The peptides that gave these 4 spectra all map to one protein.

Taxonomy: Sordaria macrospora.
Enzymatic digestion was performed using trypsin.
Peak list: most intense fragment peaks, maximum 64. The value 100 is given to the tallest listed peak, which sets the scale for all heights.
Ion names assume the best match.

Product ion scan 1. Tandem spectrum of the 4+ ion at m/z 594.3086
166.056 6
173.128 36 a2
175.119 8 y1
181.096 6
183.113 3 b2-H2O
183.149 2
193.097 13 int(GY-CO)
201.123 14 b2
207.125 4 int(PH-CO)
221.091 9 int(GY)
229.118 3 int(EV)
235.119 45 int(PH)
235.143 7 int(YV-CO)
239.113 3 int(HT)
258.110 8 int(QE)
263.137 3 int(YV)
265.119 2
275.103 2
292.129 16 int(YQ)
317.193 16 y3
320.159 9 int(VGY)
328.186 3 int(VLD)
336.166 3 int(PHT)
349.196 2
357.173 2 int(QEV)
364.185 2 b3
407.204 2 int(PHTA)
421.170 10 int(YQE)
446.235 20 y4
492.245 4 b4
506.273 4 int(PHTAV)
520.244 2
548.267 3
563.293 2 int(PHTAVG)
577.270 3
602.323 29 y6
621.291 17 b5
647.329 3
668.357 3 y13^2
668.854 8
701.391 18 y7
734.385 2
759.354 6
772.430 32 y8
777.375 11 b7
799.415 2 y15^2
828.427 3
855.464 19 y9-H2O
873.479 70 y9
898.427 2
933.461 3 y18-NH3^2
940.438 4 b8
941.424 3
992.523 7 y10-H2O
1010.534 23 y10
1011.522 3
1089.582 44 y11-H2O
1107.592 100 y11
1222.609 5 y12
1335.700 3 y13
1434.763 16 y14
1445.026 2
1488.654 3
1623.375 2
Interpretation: SLYQEVGYVLDPHTAVGVEAAR, firm, 99%

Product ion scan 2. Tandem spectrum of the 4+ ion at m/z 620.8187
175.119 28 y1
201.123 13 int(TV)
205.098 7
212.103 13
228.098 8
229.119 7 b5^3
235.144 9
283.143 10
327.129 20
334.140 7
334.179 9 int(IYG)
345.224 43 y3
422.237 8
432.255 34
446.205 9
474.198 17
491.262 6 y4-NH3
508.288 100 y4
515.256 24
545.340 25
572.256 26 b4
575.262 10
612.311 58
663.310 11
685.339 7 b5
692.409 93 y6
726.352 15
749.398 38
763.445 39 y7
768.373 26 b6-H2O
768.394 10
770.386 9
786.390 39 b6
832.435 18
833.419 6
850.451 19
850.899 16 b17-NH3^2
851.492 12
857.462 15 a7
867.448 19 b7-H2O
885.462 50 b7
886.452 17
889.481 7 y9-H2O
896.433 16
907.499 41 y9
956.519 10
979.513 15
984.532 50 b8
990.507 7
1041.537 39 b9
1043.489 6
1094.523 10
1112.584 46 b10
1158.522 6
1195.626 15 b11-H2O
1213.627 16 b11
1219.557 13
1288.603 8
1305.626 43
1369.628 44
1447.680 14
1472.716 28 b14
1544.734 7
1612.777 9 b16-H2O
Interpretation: DRYHLTVVGATSGDTGSAAIYGLR, firm, 99%
Apparently also in the isolation window: VEPEDHHFLLTEPPLNPPENR, charge 4, m/z 620.81; its peaks: y4 515.256, y5 612.311, y6 726.352, b12 1447.680, b13 1544.734

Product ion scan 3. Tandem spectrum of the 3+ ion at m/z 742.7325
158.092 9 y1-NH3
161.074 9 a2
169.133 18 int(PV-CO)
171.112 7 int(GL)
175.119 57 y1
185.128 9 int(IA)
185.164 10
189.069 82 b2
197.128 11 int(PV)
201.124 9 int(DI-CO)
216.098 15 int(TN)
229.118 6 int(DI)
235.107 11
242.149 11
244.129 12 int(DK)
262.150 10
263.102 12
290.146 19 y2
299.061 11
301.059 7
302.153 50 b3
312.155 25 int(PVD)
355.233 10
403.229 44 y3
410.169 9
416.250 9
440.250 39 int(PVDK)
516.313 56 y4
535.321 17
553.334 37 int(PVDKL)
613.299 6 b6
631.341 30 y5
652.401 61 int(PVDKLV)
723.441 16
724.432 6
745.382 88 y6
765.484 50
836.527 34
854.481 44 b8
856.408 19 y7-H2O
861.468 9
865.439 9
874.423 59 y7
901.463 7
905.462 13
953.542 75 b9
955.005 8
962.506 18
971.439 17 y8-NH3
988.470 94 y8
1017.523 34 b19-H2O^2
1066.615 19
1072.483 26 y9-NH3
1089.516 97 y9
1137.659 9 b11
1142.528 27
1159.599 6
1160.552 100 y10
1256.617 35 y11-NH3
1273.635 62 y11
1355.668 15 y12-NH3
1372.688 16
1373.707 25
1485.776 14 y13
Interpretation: MGLPVDKLVIATNENDILDR, firm, 99%

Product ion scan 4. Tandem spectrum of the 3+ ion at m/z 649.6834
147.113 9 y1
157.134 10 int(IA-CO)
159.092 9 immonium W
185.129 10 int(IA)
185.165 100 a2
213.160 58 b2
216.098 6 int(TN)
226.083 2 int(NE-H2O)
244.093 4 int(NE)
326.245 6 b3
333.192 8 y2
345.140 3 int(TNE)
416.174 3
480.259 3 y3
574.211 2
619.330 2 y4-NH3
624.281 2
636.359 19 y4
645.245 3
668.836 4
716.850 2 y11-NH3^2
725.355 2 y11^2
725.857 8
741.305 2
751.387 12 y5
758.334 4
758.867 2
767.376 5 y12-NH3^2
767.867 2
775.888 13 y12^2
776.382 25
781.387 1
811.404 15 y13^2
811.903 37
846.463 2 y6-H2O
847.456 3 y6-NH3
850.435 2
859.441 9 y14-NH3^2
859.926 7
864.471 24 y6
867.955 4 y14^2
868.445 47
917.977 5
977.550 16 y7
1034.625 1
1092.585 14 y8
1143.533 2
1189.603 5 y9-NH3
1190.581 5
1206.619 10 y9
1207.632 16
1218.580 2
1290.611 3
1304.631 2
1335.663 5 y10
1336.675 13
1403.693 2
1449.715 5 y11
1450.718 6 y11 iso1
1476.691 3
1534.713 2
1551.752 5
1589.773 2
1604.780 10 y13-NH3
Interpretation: LVIATNENDILDRFWK, firm, 99%

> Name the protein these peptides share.
Threonine synthase (SMACR_08873, A0A8S8ZFR0).

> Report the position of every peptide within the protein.
DRYHLTVVGATSGDTGSAAIYGLR (159-182), MGLPVDKLVIATNENDILDR (304-323), LVIATNENDILDRFWK (311-326), SLYQEVGYVLDPHTAVGVEAAR (446-467).

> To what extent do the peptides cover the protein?
Sequence coverage: 69/554 residues, 12%.